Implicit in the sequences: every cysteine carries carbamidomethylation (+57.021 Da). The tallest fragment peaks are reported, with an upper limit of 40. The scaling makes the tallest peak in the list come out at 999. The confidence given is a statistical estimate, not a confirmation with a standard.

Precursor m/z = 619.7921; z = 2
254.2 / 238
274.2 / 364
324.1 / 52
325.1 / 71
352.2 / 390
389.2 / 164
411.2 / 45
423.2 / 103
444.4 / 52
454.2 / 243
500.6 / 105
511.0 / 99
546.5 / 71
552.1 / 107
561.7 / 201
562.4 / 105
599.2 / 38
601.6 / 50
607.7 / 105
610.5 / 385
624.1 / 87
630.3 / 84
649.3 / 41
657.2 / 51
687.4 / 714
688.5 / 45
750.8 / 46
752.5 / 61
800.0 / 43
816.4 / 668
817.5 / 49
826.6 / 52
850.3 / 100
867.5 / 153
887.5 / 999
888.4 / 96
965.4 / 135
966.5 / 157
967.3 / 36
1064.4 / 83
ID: S(ph)ALAEGLQDVR
Certainty: near certain
Other possibilities: none found
Mass error: -0.6 ppm
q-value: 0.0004
Interpreted peaks: 254.2 b3-H3PO4; 274.2 y2; 324.1 a3; 325.1 b4-H3PO4; 352.2 b3; 389.2 y3; 423.2 b4; 444.4 y8 2+; 454.2 b5-H3PO4; 552.1 b5; 610.5 parent-H2O 2+; 630.3 y5; 687.4 y6; 688.5 y6 iso1; 752.5 b8-H3PO4; 816.4 y7; 817.5 y7 iso1; 850.3 b8; 867.5 b9-H3PO4; 887.5 y8; 888.4 y8 iso1; 965.4 b9; 966.5 b10-H3PO4; 967.3 b10-H3PO4 iso1; 1064.4 b10

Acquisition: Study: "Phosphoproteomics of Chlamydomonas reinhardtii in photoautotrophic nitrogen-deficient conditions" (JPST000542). Experimental condition: organism: Chlamydomonas reinhardtii; material: cells; medium: photoautotrophic, nitrogen-deficient, air with 5% CO2. Protease: trypsin. Spectra from LTQ Orbitrap. Fragment masses are of low resolution, good to about 0.5 m/z.